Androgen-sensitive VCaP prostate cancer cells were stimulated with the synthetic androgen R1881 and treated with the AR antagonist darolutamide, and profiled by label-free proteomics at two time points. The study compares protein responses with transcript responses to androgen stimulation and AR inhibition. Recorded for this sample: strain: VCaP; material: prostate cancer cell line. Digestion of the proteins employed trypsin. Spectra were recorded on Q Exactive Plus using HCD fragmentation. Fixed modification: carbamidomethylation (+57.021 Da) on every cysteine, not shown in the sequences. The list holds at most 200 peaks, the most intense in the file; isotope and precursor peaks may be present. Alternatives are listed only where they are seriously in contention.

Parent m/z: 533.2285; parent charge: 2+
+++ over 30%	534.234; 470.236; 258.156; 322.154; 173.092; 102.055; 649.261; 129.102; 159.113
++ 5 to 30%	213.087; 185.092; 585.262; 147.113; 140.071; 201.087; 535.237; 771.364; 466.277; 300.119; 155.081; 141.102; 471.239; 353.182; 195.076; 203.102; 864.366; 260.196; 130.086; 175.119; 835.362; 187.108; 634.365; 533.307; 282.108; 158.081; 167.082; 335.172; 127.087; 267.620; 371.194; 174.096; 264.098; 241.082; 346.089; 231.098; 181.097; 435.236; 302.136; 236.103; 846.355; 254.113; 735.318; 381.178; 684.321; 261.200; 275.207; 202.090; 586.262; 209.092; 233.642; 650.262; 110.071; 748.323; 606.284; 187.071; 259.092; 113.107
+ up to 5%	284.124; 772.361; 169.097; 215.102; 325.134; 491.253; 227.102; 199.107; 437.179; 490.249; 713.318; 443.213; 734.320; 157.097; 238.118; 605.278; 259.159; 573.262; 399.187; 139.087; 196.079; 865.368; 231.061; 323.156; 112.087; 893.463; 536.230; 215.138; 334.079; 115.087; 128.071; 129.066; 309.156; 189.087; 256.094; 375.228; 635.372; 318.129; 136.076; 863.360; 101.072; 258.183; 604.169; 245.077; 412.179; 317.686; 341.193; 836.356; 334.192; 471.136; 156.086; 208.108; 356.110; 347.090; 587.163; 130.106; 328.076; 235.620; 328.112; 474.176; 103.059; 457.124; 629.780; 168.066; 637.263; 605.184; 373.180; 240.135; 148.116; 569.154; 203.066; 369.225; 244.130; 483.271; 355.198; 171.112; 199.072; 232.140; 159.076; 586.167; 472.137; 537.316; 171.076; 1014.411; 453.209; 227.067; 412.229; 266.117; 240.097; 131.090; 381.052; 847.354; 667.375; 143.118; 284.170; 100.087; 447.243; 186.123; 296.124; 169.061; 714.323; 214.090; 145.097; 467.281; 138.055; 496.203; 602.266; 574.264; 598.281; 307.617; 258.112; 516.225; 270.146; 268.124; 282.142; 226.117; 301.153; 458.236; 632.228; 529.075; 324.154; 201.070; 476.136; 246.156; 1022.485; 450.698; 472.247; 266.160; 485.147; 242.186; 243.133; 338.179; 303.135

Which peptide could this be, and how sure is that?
{"ETSVDPDM[Oxidation]R": "confident"}

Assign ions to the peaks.
102.055 (a1), 103.059 (a1 isotope), 112.087 (imm R-NH3), 175.119 (y1), 203.102 (a2), 213.087 (b2-H2O), 214.090 (b2-H2O isotope), 231.098 (b2), 235.620 (y4-CH4SO++), 258.156 (y2-CH4SO), 259.159 (y2-CH4SO isotope), 267.620 (y4++), 268.124 (y4++ isotope), 284.124 (internal-SVD-H2O), 300.119 (b3-H2O), 302.136 (internal-SVD), 318.129 (b3), 322.154 (y2), 323.156 (y2 isotope), 325.134 (y5++), 328.112 (internal-DPD), 373.180 (y3-CH4SO), 399.187 (b4-H2O), 437.179 (y3), 470.236 (y4-CH4SO), 471.239 (y4-CH4SO isotope), 472.247 (y4-CH4SO 2nd isotope), 516.225 (y4-H2O), 585.262 (y5-CH4SO), 586.262 (y5-CH4SO isotope), 649.261 (y5), 650.262 (y5 isotope), 748.323 (y6), 771.364 (y7-CH4SO), 772.361 (y7-CH4SO isotope), 835.362 (y7)

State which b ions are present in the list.
b2 and b3.

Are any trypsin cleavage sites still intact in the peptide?
None present.

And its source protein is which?
Sepiapterin reductase (SPR, P35270), residues 211 to 219.

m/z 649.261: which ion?
At m/z 649.261: y5, corresponding to the last 5 residues (DPDMR), charge 1+.